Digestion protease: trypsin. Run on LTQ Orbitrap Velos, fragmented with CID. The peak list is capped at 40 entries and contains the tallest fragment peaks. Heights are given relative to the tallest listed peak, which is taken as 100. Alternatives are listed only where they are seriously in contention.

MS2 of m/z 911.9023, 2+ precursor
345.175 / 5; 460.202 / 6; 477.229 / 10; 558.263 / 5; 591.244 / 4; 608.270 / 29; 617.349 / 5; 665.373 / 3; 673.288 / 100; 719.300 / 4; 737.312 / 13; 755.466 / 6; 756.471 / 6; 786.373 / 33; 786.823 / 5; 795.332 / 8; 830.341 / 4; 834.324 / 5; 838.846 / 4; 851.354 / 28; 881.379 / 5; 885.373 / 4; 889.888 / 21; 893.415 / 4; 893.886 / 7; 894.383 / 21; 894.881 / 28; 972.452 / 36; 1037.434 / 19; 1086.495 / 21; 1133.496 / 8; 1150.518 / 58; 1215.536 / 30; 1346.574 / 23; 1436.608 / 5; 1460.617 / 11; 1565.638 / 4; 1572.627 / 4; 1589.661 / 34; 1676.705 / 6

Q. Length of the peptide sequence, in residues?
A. Residue count: 15.

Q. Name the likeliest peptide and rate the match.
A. TREGNDLWNEMNESK
Assignment confidence: high, 99%

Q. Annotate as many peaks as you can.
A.
y3-H2O 345.175
y4-NH3 460.202
y4 477.229
b5 558.263
y5-NH3 591.244
y5 608.270
b6 673.288
y6-H2O 719.300
y6 737.312
b7 786.373
b13-NH3^2+ 786.823
b13^2+ 795.332
b14-NH3^2+ 830.341
y7-NH3 834.324
b14^2+ 838.846
y7 851.354
b8 972.452
y8 1037.434
b9 1086.495
y9-NH3 1133.496
y9 1150.518
b10 1215.536
b11 1346.574
y12 1436.608
b12 1460.617
y13 1565.638
b13-NH3 1572.627
b13 1589.661
b14 1676.705

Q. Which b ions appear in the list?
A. b5, b6, b7, b8, b9, b10, b11, b12, b13 and b14.

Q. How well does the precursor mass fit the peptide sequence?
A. The error is -2.8 ppm, given a calculated m/z of 911.9049.

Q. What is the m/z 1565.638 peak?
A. That peak, m/z 1565.638, is y13: the last 13 residues (EGNDLWNEMNESK), charge 1+.